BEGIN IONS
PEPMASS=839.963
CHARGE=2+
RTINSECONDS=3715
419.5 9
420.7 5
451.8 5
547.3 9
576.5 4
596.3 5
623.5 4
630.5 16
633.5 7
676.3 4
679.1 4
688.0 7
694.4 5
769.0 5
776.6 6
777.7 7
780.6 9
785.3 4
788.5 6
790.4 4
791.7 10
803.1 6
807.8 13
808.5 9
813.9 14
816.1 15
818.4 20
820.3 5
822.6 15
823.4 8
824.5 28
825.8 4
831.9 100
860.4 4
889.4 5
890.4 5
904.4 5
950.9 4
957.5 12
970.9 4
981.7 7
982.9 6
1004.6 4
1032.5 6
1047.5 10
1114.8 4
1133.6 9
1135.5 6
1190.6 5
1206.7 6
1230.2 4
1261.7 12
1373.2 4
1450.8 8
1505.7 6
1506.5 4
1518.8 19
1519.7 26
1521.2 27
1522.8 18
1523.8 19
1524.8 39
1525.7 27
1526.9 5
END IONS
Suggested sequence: [TMTpro]-NQTQLNTTWLR, probability 0.90
PTMs: a TMTpro tag on the N-terminus; Calculated monoisotopic mass: 1677.9123 Da; Matched intensity: 22%; Bonds covered: 5 of 10; Neutral mass: 1677.911 Da; Stretches of unproven order: T3-Q4, T7-R11
Fragment assignments: 831.9 is p-17(2+); 630.5 is b3-18; 419.5 is b1; 547.3 is b2; 776.6 is b4; 889.4 is b5; 676.3 is y5; 790.4 is y6

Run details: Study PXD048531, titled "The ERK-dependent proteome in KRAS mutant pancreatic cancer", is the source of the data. The sample was taken from Homo sapiens. The study maps ERK-dependent protein and phosphosite changes in KRAS mutant pancreatic cancer cell lines treated with the selective ERK1/2 inhibitor SCH772984 or DMSO for 1 and 24 h. Each cell line forms one TMTpro 16-plex set (quadruplicates per condition and time), fractionated by high-pH reversed phase and analysed for global proteome and Fe-NTA/TiO2-enriched phosphoproteome. The sample: material: cultured cells; health: pancreatic ductal adenocarcinoma (KRAS mutant); extract: total peptides (global proteome); multiplexed conditions: SCH772984 1 uM vs vehicle (DMSO), 1 h and 24 h; fraction: 8. Digested with trypsin. Tandem mass spectra were obtained on Orbitrap Fusion Lumos by means of CID fragmentation. Fragment tolerance: 0.5 m/z.